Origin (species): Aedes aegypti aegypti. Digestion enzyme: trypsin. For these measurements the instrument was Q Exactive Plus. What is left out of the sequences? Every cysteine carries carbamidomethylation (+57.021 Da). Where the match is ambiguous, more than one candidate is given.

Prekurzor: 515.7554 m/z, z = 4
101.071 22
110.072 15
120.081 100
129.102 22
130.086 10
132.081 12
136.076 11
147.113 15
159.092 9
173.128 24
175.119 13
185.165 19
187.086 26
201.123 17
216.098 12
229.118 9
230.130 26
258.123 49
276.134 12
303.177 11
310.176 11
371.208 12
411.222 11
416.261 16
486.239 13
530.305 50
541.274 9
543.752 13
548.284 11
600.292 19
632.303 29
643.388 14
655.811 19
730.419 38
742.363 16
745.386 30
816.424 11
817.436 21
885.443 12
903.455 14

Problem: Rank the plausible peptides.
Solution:
* AWLSQFQLDTQGHHTYK	confident

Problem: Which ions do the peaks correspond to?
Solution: imm. Q at 101.071; imm. H at 110.072; imm. F at 120.081; y1-H2O at 129.102; y1-NH3 at 130.086; imm. Y at 136.076; y1 at 147.113; imm. W at 159.092; int. LS-CO at 173.128; int. LS at 201.123; int. SQ at 216.098; y5+++ at 229.118; a2 at 230.130; b2 at 258.123; int. QF at 276.134; y2 at 310.176; b3 at 371.208; y3 at 411.222; y8++ at 486.239; y9++ at 543.752; y4 at 548.284; y10++ at 600.292; y11-NH3++ at 655.811; y6 at 742.363
Looks chimeric with: KPFGSDLASLNIQR (3+, m/z 515.95): y1 at 175.119; y2 at 303.177; y3 at 416.261; y4 at 530.305; b6 at 632.303; y5 at 643.388; y6 at 730.419; b7 at 745.386; b8 at 816.424; b9 at 903.455